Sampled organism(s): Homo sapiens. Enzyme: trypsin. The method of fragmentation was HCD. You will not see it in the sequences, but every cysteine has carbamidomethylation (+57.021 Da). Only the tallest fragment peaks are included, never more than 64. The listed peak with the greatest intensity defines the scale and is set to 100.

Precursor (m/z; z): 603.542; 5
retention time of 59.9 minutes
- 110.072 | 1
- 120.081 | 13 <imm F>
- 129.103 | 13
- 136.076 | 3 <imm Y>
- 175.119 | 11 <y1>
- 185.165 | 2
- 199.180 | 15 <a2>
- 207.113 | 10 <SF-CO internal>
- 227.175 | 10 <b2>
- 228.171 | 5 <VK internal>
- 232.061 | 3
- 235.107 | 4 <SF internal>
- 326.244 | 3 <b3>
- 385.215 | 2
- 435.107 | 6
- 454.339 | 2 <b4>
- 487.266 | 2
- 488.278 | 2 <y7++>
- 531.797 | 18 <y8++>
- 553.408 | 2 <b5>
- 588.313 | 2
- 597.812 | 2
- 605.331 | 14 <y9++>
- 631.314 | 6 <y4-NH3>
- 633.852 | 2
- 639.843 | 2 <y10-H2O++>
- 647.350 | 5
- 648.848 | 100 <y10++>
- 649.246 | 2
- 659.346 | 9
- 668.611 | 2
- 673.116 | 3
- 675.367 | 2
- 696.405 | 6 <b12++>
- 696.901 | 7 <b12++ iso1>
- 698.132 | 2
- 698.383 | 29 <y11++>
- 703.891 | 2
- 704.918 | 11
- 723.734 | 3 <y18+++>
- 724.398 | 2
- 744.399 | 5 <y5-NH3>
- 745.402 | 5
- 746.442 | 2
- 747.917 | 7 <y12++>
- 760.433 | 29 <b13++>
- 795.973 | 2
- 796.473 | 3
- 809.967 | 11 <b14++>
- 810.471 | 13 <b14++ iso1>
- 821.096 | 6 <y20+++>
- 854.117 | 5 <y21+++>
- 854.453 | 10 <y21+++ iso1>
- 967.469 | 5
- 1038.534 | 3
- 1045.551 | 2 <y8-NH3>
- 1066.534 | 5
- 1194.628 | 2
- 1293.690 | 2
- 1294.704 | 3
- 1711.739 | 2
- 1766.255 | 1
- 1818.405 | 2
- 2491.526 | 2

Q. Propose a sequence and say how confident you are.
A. LIVKVYEVRSFGQVVSFSTLIMWRR (high, 99%)